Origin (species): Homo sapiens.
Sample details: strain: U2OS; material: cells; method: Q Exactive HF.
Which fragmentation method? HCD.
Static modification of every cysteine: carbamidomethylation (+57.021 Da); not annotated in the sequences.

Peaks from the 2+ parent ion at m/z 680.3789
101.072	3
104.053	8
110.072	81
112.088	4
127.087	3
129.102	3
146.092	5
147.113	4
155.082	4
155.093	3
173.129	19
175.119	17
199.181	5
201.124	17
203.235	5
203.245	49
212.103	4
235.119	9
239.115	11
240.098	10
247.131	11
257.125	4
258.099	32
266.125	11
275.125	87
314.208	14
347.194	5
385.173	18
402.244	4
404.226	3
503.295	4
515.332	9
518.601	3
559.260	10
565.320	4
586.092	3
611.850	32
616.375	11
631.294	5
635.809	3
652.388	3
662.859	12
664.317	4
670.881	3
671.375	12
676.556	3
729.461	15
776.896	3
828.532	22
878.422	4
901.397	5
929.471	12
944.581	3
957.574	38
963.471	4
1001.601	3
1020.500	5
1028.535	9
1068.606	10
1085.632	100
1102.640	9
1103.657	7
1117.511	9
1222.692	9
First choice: HHQEVILVQTR [high]
Modified residues: none
Chemical formula: C59H98N20O17
Calculated mass: 1358.7419 Da
Explained intensity: 58%
Bond coverage: 9 of 10
Source protein: Transcriptional repressor protein YY1 (YY1, P25490)
Organism: Homo sapiens
Labelled peaks: y1 +R (175.119); y3 +QT (404.226); y4 +V (503.295); y5 +L (616.375); y6 +I (729.461); y7 +V (828.532); y8 +E (957.574); y9 +Q (1085.632); y10 +H (1222.692); y10 2+ (611.850); b2 +HH (275.125); b5 +QEV (631.294); y9-NH3 (1068.606); b3-H2O (385.173); a2 (247.131); prec-H2O 2+ (671.375); int(HQ) (266.125); imm(Q) (101.072); imm(H) (110.072); imm(R-NH3) (112.088)